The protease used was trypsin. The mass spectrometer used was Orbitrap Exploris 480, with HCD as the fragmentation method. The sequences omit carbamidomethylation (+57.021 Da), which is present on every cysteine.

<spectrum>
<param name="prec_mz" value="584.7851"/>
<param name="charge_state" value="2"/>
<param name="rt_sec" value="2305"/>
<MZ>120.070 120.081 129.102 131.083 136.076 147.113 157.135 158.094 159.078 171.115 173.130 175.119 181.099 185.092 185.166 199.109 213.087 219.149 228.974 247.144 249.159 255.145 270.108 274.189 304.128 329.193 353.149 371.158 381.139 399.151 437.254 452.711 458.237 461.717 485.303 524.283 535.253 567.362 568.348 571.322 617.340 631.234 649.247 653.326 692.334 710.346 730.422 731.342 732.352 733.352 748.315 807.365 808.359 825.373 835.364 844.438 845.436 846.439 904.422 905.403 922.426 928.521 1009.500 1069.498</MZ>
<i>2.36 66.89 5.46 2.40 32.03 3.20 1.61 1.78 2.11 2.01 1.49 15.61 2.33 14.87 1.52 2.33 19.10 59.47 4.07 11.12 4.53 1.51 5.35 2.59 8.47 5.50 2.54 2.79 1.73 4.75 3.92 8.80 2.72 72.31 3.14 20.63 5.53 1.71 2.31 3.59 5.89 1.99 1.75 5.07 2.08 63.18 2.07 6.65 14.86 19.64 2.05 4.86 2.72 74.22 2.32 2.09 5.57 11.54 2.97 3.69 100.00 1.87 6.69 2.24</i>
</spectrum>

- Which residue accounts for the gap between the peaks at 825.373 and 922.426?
  Observed 97.053, residue mass 97.053, matched to proline (P).

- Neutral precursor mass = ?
  Computed: 1167.556 Da. Method: (m/z − 1.00728) × 2.

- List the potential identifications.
  VFPDGESYVR
Confidence in the match: confident, 99%

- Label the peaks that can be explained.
  120.081 (Imm-F), 136.076 (Imm-Y), 158.094 (y1-NH3), 175.119 (y1), 185.092 (internal PD-CO), 213.087 (internal PD), 219.149 (a2), 247.144 (b2), 270.108 (internal PDG), 274.189 (y2), 399.151 (internal PDGE), 437.254 (y3), 452.711 (y8-H2O^2+), 461.717 (y8^2+), 524.283 (y4), 535.253 (y9^2+), 649.247 (internal PDGESY), 653.326 (y5), 692.334 (y6-H2O), 710.346 (y6), 807.365 (y7-H2O), 825.373 (y7), 904.422 (y8-H2O), 905.403 (y8-NH3), 922.426 (y8), 1069.498 (y9)
Probably co-isolated: GTYICIEGPR, charge 2, m/z 583.29; its peaks: 159.078 (b2), 329.193 (y3), 458.237 (y4), 571.322 (y5), 844.438 (y7)